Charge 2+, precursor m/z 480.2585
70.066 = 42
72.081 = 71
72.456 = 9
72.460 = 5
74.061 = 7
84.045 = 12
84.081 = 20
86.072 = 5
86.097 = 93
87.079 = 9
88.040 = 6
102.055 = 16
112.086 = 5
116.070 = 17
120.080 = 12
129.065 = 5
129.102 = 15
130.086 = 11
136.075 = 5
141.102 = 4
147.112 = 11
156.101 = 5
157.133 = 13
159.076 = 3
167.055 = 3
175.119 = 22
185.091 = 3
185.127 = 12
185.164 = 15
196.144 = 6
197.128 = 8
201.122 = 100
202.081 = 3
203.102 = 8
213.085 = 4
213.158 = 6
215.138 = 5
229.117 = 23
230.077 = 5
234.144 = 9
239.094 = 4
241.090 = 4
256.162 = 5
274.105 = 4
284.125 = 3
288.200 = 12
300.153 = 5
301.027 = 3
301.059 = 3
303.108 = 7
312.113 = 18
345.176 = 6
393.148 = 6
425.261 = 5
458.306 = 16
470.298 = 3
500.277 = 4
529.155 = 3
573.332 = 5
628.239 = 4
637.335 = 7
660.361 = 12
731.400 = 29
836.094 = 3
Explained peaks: immonium V 72.081, immonium L/I 86.097, a1 88.040, immonium R-NH3 112.086, int(IA-CO) 157.133, int(AS) 159.076, y1 175.119, int(IA) 185.127, int(LV-CO) 185.164, a2 201.122, int(LV) 213.158, b2 229.117, b3 300.153, y4 458.306, y5 573.332, y6 660.361, y7 731.400
Best match: DIASDALVR
Certainty: 98%
Other possibilities: none
Modified residues: none | Monoisotopic mass: 958.5084 Da | Intensity explained: 54% | Backbone bonds with an ion: 5 of 8 | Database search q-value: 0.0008 | Order not shown by the fragments: D1-I2, A6-V8

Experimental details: Organism of origin: Nitrospira moscoviensis. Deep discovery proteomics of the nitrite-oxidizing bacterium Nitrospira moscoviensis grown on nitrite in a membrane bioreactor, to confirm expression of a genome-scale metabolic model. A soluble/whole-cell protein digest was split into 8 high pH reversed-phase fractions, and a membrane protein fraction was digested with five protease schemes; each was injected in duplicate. The sample: run type: fraction series; strain: M-1; genome: NZ_CP011801.1; material: cells; medium: NOB mineral salts medium with nitrite; setting: membrane bioreactor, steady state; extract: soluble protein fraction, high pH reversed-phase fractionated; fraction: high pH fraction 2. Proteolytic enzyme: trypsin. Acquisition instrument: Q Exactive.